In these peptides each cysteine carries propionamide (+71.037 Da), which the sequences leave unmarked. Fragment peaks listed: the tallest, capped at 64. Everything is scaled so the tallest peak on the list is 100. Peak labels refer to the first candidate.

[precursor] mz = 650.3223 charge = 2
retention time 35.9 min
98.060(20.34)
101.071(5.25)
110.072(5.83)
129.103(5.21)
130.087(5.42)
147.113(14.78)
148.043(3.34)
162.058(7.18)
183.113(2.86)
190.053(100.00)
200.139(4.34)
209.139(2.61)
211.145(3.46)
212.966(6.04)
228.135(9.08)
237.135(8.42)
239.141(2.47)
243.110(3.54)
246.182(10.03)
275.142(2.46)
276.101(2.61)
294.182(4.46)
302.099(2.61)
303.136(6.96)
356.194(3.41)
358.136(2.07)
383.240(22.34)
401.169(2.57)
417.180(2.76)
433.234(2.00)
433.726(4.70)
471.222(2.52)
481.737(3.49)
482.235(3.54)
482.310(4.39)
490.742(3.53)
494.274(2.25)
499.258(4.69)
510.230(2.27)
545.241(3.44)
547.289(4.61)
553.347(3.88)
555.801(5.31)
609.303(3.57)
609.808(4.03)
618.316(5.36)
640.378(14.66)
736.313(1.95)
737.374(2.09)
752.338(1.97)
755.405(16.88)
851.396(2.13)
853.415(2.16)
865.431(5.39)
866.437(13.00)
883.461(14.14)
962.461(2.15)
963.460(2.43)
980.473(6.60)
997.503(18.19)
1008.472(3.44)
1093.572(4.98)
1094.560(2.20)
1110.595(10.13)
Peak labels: {"147.113": "y1+ +K", "246.182": "y2+ +V", "383.240": "y3+ +H", "482.310": "y4+ +V", "553.347": "y5+ +A", "640.378": "y6+ +S", "755.405": "y7+ +D", "883.461": "y8+ +Q", "997.503": "y9+ +N", "499.258": "y9++", "1110.595": "y10+ +L", "555.801": "y10++", "190.053": "b1+ +[Acetyl]-M[Oxidation]", "303.136": "b2+ +L", "417.180": "b3+ +N", "545.241": "b4+ +Q", "129.103": "y1-H2O+", "130.087": "y1-NH3+", "866.437": "y8-NH3+", "433.234": "y8-H2O++", "433.726": "y8-NH3++", "980.473": "y9-NH3+", "490.742": "y9-NH3++", "1093.572": "y10-NH3+", "547.289": "y10-NH3++", "239.141": "b2-CH4SO+", "162.058": "a1+", "275.142": "a2+", "200.139": "int(LN-CO)", "209.139": "int(VH-CO)", "228.135": "int(LN)", "237.135": "int(VH)", "243.110": "int(NQ)", "356.194": "int(LNQ)", "358.136": "int(NQD)", "471.222": "int(LNQD)", "101.071": "Q immonium", "110.072": "H immonium"}
Possible peptides:
1. [Acetyl]-M[Oxidation]LNQDSAVHVK [very strong, 99%]
Calculated monoisotopic mass: 1298.6289 Da
Mass error: +0.9 ppm
Share of listed intensity explained: 79%
Backbone bonds with an ion: 10 of 10
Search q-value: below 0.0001
Protein's organism: Bos taurus

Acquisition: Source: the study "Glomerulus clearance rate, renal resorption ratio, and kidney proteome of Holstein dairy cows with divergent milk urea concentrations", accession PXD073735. organism=Bos taurus. Conditions of this sample: strain: German Holstein; material: kidney cortex and medulla; medium: total mixed ration, 15% crude protein. Proteins were subjected to digestion with trypsin. Spectra from Q Exactive HF.